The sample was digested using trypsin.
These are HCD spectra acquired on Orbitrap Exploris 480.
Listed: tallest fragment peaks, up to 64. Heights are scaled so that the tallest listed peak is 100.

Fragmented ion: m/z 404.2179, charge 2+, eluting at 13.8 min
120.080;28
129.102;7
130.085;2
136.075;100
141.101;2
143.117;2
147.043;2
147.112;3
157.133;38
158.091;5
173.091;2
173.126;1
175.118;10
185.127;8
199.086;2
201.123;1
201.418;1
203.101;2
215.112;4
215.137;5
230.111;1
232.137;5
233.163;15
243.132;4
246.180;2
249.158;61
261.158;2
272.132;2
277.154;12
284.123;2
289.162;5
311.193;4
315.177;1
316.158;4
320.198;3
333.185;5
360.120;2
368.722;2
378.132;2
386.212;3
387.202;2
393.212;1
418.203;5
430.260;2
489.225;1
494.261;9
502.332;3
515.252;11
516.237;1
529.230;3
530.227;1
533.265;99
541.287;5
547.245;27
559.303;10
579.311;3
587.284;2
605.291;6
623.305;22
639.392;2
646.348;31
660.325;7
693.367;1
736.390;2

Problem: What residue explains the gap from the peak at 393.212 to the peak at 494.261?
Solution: Taking the difference yields 101.049, in agreement with threonine (T), residue mass 101.048.

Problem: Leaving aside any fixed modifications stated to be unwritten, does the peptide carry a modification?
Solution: Yes (oxidation on M5).

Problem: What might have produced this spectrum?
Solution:
- ALETM[+15.9949]VK (0.99)

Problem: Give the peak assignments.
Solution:
y1-H2O: 129.102
y1-NH3: 130.085
y1: 147.112
a2: 157.133
b2: 185.127
y2: 246.180
y3: 393.212
y4: 494.261
y5-CH4SO: 559.303
y5-H2O: 605.291
y5: 623.305
y6: 736.390

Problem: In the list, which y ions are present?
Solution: y1, y2, y3, y4, y5 and y6.